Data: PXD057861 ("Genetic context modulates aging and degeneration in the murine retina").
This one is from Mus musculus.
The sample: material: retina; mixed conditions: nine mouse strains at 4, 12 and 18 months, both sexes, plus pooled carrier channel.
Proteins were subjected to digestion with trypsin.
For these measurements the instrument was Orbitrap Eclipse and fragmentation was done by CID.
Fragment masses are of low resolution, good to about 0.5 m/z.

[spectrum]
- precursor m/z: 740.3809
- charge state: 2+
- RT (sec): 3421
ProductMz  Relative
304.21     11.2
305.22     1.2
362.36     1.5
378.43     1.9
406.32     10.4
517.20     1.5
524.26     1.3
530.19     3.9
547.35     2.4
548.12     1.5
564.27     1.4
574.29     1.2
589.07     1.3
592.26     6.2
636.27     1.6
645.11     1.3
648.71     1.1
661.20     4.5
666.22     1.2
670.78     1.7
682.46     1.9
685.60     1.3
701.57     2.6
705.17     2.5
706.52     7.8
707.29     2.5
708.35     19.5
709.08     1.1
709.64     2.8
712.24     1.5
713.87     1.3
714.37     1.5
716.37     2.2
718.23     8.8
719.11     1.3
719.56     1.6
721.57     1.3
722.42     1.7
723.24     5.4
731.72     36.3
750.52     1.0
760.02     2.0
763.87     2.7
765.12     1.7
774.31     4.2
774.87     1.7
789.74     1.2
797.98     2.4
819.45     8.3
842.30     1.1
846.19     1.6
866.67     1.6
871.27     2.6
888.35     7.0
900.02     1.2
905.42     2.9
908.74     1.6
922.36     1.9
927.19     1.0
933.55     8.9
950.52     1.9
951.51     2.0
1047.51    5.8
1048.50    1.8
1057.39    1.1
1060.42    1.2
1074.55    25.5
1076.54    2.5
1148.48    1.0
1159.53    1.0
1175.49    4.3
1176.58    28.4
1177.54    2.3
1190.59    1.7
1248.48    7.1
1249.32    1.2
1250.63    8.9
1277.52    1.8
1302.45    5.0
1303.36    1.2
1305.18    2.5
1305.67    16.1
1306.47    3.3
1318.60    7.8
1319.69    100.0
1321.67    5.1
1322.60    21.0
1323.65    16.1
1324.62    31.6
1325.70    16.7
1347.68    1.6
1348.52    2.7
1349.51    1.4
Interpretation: (tmtpro)-TWNLNNEER - 0.99
Modifications: a TMTpro tag on the N-terminus
Molecular formula: C57[13C]7H99N17[15N]2O21
Precursor error: +2.3 ppm
Matched intensity: 35%
Protein: Aryl-hydrocarbon-interacting protein-like 1 (Aipl1, Q924K1)
Protein's organism: Mus musculus
Observed mass: 1478.747 Da
Stretches of unproven order: none
Peak identities:
y2 304.21
b1 406.32
y4-NH3 530.19
y4 547.35
b2 592.26
y5 661.20
b3 706.52
p-H2O^2+ 731.72
y6 774.31
b4 819.45
y7 888.35
b5 933.55
b6 1047.51
b6 M+1 1048.50
y8 1074.55
b7 1176.58
b7 M+1 1177.54
b8 1305.67